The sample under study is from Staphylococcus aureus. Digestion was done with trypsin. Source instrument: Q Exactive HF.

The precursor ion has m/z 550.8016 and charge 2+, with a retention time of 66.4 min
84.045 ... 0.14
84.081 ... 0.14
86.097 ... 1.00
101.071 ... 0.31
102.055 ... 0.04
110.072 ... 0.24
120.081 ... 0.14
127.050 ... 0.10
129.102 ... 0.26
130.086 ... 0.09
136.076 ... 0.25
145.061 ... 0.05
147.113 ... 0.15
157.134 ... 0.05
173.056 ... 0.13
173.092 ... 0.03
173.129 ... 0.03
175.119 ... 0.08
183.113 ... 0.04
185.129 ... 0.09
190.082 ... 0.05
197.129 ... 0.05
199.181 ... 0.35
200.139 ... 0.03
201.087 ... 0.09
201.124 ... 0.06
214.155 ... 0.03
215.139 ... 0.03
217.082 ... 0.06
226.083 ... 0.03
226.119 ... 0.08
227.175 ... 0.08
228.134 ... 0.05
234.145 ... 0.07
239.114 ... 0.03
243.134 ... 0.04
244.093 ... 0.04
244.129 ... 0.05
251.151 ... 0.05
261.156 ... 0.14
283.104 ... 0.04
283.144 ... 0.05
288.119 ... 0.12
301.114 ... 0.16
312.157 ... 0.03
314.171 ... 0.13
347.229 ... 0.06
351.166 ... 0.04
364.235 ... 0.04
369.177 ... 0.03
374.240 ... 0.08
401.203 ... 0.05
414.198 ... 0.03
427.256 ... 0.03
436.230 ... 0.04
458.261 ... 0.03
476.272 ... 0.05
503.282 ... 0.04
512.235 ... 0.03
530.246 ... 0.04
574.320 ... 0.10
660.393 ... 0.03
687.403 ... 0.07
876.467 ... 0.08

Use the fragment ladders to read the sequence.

Precursor m/z = 550.8016, charge = 2+, neutral mass = 1099.589 Da.

From a start of water plus a proton (19.018), the y ions read from the C-terminal end:
y1 147.113: +128.095 = K
y2 261.156: +114.043 = N
y3 374.240: +113.084 = L/I
y4 503.282: +129.042 = E
y5 574.320: +71.038 = A
y6 687.403: +113.083 = L/I
Interval from the last y ion to the full peptide (MH+): 413.19 = an unassigned stretch

Series: b; read from: N-terminus; start: a proton (1.007):
b2 173.056: +172.049 = a gap that fits D + G (order open)
b3 301.114: +128.058 = Q
b4 414.198: +113.084 = L/I

Sequence with mass gaps: {172.049}QLLAELNK. L = Leu or Ile.

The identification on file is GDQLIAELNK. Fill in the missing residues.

- GD: calculated 172.048, observed 172.049
The whole peptide comes to 1099.587 Da, against 1099.589 measured.

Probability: 99%
Interpreted peaks: 86.097 imm(L/I), 101.071 imm(Q), 129.102 y1-H2O, 301.114 b3, 147.113 y1, 84.045 imm(E-H2O), 261.156 y2, 84.081 imm(K-NH3), 314.171 IAE internal, 173.056 b2, 574.320 y5, 130.086 y1-NH3, 374.240 y3, 687.403 y6, 244.129 y2-NH3, 145.061 a2, 503.282 y4, 102.055 imm(E), 283.104 b3-H2O, 427.256 LIAE internal, 414.198 b4